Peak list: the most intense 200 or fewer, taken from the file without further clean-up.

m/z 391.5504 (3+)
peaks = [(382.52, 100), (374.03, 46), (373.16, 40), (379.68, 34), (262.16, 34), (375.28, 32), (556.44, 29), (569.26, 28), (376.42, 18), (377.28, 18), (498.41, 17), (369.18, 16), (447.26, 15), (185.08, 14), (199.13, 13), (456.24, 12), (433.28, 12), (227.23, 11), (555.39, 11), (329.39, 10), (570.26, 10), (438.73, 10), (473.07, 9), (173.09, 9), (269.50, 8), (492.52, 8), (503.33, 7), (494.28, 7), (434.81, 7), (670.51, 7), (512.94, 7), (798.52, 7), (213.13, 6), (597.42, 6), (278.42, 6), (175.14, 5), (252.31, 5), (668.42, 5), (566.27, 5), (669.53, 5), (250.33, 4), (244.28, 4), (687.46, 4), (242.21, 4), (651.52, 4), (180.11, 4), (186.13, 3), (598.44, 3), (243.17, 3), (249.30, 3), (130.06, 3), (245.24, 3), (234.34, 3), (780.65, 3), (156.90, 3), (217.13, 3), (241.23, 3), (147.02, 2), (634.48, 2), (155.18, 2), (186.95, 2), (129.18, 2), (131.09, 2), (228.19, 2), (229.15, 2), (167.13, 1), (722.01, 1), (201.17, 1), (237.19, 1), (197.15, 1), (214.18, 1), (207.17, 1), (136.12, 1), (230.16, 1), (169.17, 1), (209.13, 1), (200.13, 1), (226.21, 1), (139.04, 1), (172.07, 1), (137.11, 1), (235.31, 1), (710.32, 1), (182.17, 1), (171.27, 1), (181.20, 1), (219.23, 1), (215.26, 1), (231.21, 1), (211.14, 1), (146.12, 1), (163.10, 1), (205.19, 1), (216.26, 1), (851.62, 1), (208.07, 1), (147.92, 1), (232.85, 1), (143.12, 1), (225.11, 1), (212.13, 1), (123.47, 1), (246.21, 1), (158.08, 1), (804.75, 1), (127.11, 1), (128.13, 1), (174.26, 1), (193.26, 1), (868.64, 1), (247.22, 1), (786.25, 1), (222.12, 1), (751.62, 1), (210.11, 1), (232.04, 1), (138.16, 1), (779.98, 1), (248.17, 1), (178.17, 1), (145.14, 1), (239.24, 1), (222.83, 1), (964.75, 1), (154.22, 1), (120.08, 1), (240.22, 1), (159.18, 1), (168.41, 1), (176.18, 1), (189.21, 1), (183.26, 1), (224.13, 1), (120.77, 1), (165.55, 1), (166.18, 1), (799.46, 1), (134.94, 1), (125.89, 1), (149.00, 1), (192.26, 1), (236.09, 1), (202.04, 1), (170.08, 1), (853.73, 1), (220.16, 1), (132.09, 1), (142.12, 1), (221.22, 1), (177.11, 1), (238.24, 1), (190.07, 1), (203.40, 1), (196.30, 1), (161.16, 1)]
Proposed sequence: RIVEGDQLSR - very high
Modifications: none; Molecular formula: C48H85N17O17; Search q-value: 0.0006; Protein match: Putative 2-hydroxyacid dehydrogenase SAV2305 (SAV2305, Q99RW8); Location: 117-126; Organism: Staphylococcus aureus; Order taken from the database: R1-V3
Peak identities:
175.14: y1
262.16: y2
375.28: y3
503.33: y4
369.18: b3
185.08: b3(2+)
498.41: b4
555.39: b5
278.42: b5(2+)
670.51: b6
798.52: b7
456.24: b8(2+)
329.39: y6-H2O(2+)
447.26: b8-H2O(2+)
242.21: a2
799.46: b7 iso1

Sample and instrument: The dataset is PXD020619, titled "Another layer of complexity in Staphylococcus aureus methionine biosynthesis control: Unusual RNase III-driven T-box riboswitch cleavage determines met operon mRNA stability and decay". Species: Staphylococcus aureus subsp. aureus str. Newman. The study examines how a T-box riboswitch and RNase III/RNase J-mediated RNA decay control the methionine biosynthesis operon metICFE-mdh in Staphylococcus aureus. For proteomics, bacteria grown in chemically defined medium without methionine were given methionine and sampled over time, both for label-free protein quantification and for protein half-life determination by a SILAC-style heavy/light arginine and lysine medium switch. Sample conditions: strain: Newman; material: cells; medium: chemically defined medium without methionine; treatment: methionine addition after methionine deprivation; dose: 10 mM methionine. Cleavage enzyme: trypsin. Low-resolution MS/MS; allow 0.5 m/z on fragment masses.